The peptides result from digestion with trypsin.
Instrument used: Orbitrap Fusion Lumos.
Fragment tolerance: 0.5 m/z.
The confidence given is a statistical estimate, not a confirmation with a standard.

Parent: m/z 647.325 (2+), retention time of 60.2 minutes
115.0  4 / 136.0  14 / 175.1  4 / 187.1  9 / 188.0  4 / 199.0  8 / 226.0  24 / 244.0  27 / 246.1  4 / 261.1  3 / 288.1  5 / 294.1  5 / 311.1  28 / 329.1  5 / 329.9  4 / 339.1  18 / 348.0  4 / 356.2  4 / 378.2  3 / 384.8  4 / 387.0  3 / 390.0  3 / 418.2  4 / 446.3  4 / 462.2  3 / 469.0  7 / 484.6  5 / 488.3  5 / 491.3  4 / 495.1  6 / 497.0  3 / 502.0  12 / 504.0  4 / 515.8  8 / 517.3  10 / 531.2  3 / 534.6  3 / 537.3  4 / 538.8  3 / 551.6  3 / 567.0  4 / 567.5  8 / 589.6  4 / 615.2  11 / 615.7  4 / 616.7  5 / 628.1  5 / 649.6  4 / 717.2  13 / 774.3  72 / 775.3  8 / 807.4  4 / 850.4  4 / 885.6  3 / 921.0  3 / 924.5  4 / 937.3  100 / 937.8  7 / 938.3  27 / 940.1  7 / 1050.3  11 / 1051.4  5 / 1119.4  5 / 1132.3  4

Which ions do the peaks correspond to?
115.0,a2
136.0,immonium Y
175.1,y1
226.0,b3-18
244.0,b3
329.1,a4
339.1,b4-18
418.2,y3
502.0,b5-18
517.3,y4
628.1,y5-18
717.2,y6
774.3,y7
775.3,y7 isotope
937.3,y8
1050.3,y9
1051.4,y9 isotope
1119.4,b11

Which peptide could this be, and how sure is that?
AATIYGAEVNER 0.99

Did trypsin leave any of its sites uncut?
The peptide contains none.

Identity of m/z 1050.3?
The ion y9 accounts for m/z 1050.3: the last 9 residues (IYGAEVNER), charge 1+.

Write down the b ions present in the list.
b3 and b11.

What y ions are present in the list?
y1, y3, y4, y6, y7, y8 and y9.